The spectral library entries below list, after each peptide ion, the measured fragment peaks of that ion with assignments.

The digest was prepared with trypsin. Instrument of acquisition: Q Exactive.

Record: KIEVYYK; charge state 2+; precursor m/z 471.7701
101.071	12	?
101.108	6	a1
102.056	8	immonium E
110.072	78	?
118.066	3	?
119.050	6	?
120.082	19	?
129.066	57	?
129.103	100	y1-H2O
130.066	15	?
130.087	36	y1-NH3
132.081	47	?
136.076	96	immonium Y
143.081	2	?
147.113	41	y1
156.077	15	?
158.060	6	?
158.083	2	?
159.092	24	?
166.086	2	?
170.061	9	?
175.120	12	?
187.087	30	?
192.102	6	?
197.108	3	?
197.129	6	?
197.165	14	?
201.123	8	?
213.123	2	?
214.192	6	a2
215.140	15	?
221.105	8	?
224.176	5	b2-H2O
225.124	2	?
225.160	3	b2-NH3
229.119	13	?
237.124	41	?
242.187	2	b2
243.135	27	?
248.151	7	?
249.098	13	?
259.141	2	?
260.140	68	?
263.140	3	?
266.162	25	?
267.110	24	?
284.172	41	?
285.120	1	?
288.084	4	?
288.135	19	?
292.166	4	y2-H2O
299.139	10	?
310.177	36	y2
316.129	5	?
317.147	4	?
324.133	2	?
327.131	2	?
335.169	1	?
342.202	11	int. IEV
346.172	1	?
347.159	2	?
354.204	3	b3-NH3
362.181	1	?
371.233	3	b3
372.176	1	?
372.229	2	?
374.173	1	int. EVY-H2O
377.256	2	?
380.193	6	?
389.251	12	?
392.183	8	int. EVY
395.207	13	?
412.700	2	?
413.212	7	?
417.179	1	?
423.199	2	?
453.273	2	b4-NH3
463.229	6	?
481.240	6	?
491.225	6	?
493.280	9	?
505.270	2	int. IEVY
509.238	13	?
526.302	12	?
527.242	4	?
561.300	11	?
572.310	5	y4
604.600	1	?
605.365	2	?
619.314	2	?
631.313	2	?
637.335	15	?
638.330	1	?
655.342	27	?
659.302	2	?
676.328	26	?
683.343	3	y5-H2O
701.354	12	y5
814.432	10	y6
841.408	3	?
Posterior probability: 0.98